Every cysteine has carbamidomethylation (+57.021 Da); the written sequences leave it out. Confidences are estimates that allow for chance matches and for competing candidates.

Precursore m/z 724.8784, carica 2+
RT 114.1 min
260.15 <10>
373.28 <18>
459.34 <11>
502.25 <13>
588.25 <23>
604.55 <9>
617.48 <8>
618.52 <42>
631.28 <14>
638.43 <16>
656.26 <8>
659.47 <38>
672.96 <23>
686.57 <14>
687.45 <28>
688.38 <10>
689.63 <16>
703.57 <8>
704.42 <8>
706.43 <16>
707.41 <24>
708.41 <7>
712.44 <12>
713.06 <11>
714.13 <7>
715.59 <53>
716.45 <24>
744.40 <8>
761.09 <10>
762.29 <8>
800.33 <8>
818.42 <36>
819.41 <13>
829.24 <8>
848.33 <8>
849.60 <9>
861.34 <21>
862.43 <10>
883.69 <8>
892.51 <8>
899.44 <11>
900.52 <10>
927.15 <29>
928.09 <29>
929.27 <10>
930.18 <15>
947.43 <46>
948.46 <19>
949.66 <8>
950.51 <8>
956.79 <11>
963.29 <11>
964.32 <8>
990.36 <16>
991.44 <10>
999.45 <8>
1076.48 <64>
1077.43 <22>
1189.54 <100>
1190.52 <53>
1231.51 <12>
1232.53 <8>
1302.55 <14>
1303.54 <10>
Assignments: 459.34 = y4, 588.25 = y5 +E, 687.45 = y6 +V, 818.42 = y7 +M, 947.43 = y8 +E, 1076.48 = y9 +E, 1189.54 = y10 +L, 659.47 = y11 2+ +K, 260.15 = b2 +MK, 373.28 = b3 +L, 502.25 = b4 +E, 631.28 = b5 +E, 861.34 = b7 +MV, 990.36 = b8 +E, 1231.51 = b10 +QL, 1302.55 = b11 +A, 715.59 = p-H2O 2+, 688.38 = y6 iso1, 819.41 = y7 iso1, 862.43 = b7 iso1, 948.46 = y8 iso1, 991.44 = b8 iso1, 1077.43 = y9 iso1, 1190.52 = y10 iso1, 1232.53 = b10 iso1, 1303.54 = b11 iso1
Peptide: MKLEEMVEQLAK
Estimated confidence: 0.99
Modifications: none
Calculated mass: 1447.7415 Da
Error: +0.5 ppm
Matched intensity: 58%
Measured neutral mass: 1447.742 Da
Residues the ladder does not order: Q9-L10

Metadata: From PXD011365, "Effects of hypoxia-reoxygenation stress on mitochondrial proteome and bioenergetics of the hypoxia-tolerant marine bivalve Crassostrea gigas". The sample derives from Magallana gigas. Sample conditions: material: gill mitochondria; extract: phosphoprotein-enriched mitochondrial proteins. The protease here was trypsin. Dissociation method: CID. Low-resolution MS/MS; allow 0.5 m/z on fragment masses.